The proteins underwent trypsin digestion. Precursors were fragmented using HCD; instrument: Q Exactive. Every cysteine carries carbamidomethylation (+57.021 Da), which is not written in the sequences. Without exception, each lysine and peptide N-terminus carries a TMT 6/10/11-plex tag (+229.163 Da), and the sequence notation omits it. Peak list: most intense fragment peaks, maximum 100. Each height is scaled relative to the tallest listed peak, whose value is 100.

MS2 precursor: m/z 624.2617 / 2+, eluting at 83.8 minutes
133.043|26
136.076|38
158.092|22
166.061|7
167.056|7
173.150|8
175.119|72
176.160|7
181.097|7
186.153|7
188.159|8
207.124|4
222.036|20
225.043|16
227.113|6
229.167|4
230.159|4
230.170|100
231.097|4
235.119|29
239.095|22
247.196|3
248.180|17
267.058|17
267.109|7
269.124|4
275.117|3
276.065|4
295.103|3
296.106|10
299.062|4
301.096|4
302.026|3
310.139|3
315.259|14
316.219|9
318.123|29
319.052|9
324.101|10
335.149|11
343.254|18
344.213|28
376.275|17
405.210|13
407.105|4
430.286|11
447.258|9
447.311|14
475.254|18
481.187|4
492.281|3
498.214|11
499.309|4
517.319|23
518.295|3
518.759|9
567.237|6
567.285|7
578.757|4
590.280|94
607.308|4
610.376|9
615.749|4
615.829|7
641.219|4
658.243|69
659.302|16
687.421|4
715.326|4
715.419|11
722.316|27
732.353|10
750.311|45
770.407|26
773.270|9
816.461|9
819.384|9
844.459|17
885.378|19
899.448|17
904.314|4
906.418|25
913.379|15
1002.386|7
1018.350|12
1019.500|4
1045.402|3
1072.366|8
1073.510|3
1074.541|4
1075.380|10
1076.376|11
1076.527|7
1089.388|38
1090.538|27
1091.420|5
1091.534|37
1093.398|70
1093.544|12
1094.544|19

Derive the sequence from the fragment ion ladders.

For precursor m/z 624.2617 and charge 2+: neutral mass 1246.509 Da.

y series, read from the C-terminus, starting from water plus a proton (19.018):
y1 175.119: +156.101 = R
y2 335.149: +160.030 = C(+57.02)
y3 498.214: +163.065 = Y
y4 658.243: +160.029 = C(+57.02)
y5 773.270: +115.027 = D
y6 904.314: +131.044 = M
Delta mass, final y ion to intact peptide (MH+): 343.20 = N with the terminal +229.16

b series from the N-terminal end, starting value H+ (1.007):
b1 344.213: +343.206 = N with the terminal +229.16
b2 475.254: +131.041 = M
b3 590.280: +115.026 = D
b4 750.311: +160.031 = C(+57.02)
b5 913.379: +163.068 = Y
Final b -> MH+ less water: 316.13 = a mass that would fit C(+57.02) + R

The peptide that matches is NMDCYCR, with a calculated mass of 1246.510 Da.

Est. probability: 99%
Annotated peaks:
175.119 → y1
335.149 → y2
498.214 → y3
658.243 → y4
773.270 → y5
904.314 → y6
344.213 → b1
475.254 → b2
590.280 → b3
750.311 → b4
913.379 → b5
158.092 → y1-NH3
318.123 → y2-NH3
481.187 → y3-NH3
641.219 → y4-NH3
316.219 → a1
447.258 → a2
722.316 → a4
885.378 → a5
615.749 → precursor-NH3^2
407.105 → MDC internal
133.043 → Imm-C(cam)
136.076 → Imm-Y
230.170 → tag ion
Probably mixed in: ISSPTETER (2+), giving y3 405.210, b2 430.286, b3 517.319, b5 715.419, y6 732.353, y7 819.384, b6 844.459, y8 906.418